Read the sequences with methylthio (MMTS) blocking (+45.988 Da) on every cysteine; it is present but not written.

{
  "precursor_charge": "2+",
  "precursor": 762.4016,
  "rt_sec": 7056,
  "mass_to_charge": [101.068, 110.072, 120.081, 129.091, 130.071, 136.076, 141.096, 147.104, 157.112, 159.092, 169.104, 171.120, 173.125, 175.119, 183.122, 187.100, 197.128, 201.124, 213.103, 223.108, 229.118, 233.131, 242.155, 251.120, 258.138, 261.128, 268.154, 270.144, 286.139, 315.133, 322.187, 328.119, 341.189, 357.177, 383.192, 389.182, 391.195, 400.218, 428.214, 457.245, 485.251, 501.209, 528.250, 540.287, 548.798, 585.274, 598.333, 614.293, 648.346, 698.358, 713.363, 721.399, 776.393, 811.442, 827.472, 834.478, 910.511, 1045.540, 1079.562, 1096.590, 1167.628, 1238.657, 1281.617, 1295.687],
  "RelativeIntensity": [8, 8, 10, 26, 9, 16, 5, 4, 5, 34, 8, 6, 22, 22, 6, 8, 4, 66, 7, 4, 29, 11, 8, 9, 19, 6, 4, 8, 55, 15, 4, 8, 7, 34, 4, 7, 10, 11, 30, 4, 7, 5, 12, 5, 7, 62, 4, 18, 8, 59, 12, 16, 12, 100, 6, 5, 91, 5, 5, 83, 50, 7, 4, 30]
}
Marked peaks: 175.119 y1 +R | 391.195 y3 +SE | 528.250 y4 +H | 585.274 y5 +G | 698.358 y6 +L | 811.442 y7 +I | 910.511 y8 +V | 1096.590 y9 +W | 548.798 y9 2+ | 1167.628 y10 +A | 1238.657 y11 +A | 1295.687 y12 +G | 648.346 y12 2+ | 229.118 b2 +DI | 286.139 b3 +G | 357.177 b4 +A | 428.214 b5 +A | 614.293 b6 +W | 713.363 b7 +V | 1079.562 y9-NH3 | 540.287 y9-NH3 2+ | 201.124 a2 | 400.218 a5 | 110.072 imm(H) | 159.092 imm(W)
Sequence: DIGAAWVILGHSER
Confidence: 0.99
Modified residues: none | Intensity explained: 72% | Backbone bonds with an ion: 11 of 13 | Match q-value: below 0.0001 | Organism: Gallus gallus | Precursor neutral mass: 1522.789 Da | Residues whose order the peaks leave open: D1-I2, S12-E13

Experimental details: Sample source (organism): Gallus gallus. Digestion enzyme: trypsin. The peptides were measured on Q Exactive.